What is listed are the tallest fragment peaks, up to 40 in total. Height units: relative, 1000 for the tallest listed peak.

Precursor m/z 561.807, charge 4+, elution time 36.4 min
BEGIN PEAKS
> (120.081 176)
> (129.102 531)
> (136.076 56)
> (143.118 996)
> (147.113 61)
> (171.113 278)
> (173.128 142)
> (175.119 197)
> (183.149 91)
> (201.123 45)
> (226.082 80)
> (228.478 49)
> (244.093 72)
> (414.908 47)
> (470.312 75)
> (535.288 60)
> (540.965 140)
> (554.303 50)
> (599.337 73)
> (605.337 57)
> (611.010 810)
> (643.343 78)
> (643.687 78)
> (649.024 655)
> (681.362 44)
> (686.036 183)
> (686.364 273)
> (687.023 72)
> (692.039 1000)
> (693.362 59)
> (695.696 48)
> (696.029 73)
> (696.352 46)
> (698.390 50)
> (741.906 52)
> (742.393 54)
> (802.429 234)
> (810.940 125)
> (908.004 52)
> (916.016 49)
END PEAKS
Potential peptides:
  GLENPLPERPREKEEPVVR, 0.90
Calculated monoisotopic mass: 2243.2022 Da
Matched intensity: 64%
Bond coverage: 6 of 18
Source protein: Serine/threonine-protein kinase PLK1 (PLK1, P53350)
Position in protein: 346-364
Taxon: Homo sapiens
Neutral mass: 2243.199 Da
Residues the ladder does not order: G1-L2, P5-L6, P7-E15, P16-V18
Assigned peaks: 175.119 y1 +R, 470.312 y4 +PVV, 810.940 y13²⁺, 540.965 y13³⁺, 916.016 y15²⁺ +PL, 611.010 y15³⁺, 649.024 y16³⁺ +N, 692.039 y17³⁺ +E, 171.113 b2 +GL, 802.429 y13-NH3²⁺, 143.118 a2, 226.082 EN-H2O internal, 244.093 EN internal

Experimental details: Sample species: Homo sapiens. Experimental condition: strain: HEK-293T; material: nuclear extract; extract: mNeonGreen-Trap immunoprecipitation. Peptides were generated by digestion with trypsin. MS instrument: Orbitrap Exploris 480 | fragmentation: HCD.